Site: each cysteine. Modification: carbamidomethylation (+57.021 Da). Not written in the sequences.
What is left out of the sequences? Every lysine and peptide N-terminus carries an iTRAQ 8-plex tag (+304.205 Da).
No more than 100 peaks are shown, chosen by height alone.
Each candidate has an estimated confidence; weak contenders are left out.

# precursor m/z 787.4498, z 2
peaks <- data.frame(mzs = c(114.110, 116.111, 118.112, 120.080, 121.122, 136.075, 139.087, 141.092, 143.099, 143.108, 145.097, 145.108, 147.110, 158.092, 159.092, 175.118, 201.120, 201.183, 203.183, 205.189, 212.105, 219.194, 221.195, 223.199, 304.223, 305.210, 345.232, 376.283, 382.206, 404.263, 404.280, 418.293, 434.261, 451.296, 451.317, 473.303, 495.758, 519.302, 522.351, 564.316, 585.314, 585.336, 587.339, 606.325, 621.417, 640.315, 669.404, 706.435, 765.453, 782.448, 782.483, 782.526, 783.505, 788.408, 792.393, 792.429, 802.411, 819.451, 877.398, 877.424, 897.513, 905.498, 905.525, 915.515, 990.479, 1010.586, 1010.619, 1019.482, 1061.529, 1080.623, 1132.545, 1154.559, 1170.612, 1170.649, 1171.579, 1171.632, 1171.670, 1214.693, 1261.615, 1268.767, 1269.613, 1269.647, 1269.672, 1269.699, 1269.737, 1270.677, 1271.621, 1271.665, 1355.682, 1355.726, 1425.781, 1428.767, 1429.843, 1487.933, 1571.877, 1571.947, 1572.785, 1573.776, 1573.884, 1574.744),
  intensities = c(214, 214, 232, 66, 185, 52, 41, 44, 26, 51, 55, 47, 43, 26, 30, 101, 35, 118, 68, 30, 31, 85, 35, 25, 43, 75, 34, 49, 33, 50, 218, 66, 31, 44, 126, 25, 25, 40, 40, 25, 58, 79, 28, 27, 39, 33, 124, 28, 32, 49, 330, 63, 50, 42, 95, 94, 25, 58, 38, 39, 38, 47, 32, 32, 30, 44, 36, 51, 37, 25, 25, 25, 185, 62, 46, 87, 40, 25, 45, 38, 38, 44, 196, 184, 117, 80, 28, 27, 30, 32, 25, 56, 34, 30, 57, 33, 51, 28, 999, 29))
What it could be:
  VCLDLPNIGIR: 0.99
Mods: only the fixed ones; Theoretical neutral mass: 1572.8965 Da; Mass error: -7.2 ppm; Explained intensity: 35%; Bonds covered: 6 of 10; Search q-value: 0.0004; Source protein: Mevalonate kinase (MVK, A0ABI8AH05); Organism: Felis catus
Ions assigned: 114.110 [reporter ion] | 116.111 [reporter ion] | 118.112 [reporter ion] | 121.122 [reporter ion] | 158.092 [y1-NH3+] | 175.118 [y1+] | 305.210 [tag ion] | 376.283 [a1+] | 382.206 [internal PNIG] | 404.280 [b1+] | 564.316 [b2+] | 669.404 [y6+] | 765.453 [y7-NH3+] | 782.483 [y7+] | 792.429 [b4+] | 897.513 [y8+] | 905.498 [b5+] | 1010.586 [y9+] | 1170.612 [y10+] | 1269.672 [b9-NH3+] | 1270.677 [b9-NH3+ isotope]

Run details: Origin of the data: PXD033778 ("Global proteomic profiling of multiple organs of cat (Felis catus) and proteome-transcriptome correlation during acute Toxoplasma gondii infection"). Species sampled: Felis catus. Recorded for this sample: time: 7 days post-infection. Protein cleavage by trypsin. For these measurements the instrument was TripleTOF 5600.